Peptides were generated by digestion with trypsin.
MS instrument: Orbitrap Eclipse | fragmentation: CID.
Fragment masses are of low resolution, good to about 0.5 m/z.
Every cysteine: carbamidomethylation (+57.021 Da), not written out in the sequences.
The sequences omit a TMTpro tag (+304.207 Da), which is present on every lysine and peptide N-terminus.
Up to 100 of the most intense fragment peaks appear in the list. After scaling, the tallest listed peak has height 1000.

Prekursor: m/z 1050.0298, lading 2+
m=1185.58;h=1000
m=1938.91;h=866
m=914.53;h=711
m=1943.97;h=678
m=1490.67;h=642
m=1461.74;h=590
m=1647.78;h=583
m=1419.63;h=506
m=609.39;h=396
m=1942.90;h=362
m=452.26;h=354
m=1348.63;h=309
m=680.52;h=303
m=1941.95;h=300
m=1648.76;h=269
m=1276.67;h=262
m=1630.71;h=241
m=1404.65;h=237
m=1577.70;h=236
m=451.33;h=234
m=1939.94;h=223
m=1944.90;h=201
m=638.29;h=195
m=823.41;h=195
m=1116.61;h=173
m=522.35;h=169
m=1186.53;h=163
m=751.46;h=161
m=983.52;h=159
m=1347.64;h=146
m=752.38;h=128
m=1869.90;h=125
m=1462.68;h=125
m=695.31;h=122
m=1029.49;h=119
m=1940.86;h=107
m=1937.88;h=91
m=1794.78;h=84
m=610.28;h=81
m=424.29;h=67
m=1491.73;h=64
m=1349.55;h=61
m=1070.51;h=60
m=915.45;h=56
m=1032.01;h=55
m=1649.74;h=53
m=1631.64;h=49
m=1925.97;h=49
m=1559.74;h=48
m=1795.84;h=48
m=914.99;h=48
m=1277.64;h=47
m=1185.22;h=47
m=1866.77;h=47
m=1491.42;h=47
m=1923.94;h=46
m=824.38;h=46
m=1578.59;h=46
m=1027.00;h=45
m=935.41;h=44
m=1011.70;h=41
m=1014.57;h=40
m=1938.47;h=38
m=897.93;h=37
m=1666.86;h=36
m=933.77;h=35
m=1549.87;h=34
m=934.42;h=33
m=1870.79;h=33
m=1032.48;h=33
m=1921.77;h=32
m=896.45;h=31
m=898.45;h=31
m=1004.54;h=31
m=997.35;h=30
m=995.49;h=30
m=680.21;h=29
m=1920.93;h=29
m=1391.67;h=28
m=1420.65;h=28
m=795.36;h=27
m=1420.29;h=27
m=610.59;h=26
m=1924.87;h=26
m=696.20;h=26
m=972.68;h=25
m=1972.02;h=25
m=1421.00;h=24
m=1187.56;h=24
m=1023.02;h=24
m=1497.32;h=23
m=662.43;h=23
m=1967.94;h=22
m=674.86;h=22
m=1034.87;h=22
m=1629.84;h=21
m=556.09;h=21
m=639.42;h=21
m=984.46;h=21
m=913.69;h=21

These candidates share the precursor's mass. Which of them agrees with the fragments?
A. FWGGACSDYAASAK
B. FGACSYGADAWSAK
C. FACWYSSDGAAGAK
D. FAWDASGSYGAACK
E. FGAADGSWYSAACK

A
Matching the b and y ions to the spectrum gives 25 for A, 11 for B, 8 for C, 7 for D and 7 for E.

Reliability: 99%
Annotation: b8 at 1185.58 | y6 at 914.53 | b11 at 1490.67 | y12 at 1461.74 | y13 at 1647.78 | b10 at 1419.63 | y3 at 609.39 | b1 at 452.26 | b9 at 1348.63 | y4 at 680.52 | b13 at 1648.76 | y9 at 1276.67 | b13-H2O or y13-NH3 at 1630.71 | y11 at 1404.65 | b12 at 1577.70 | y1 at 451.33 | b2 at 638.29 | b5 at 823.41 | y8 at 1116.61 | y2 at 522.35 | b8 M+1 at 1186.53 | y5 at 751.46 | b6 at 983.52 | y10 at 1347.64 | b4 at 752.38 | y12 M+1 at 1462.68 | b3 at 695.31 | y7 at 1029.49 | a1 at 424.29 | b9 M+1 at 1349.55 | b7 at 1070.51 | b13 M+1 at 1649.74 | b12-H2O at 1559.74 | y9 M+1 at 1277.64 | b12 M+1 at 1578.59 | y6-H2O at 896.45 | a10 at 1391.67 | a5 at 795.36 | b3 M+1 at 696.20 | y4-H2O at 662.43 | y13-H2O at 1629.84 | b2 M+1 at 639.42 | b6 M+1 at 984.46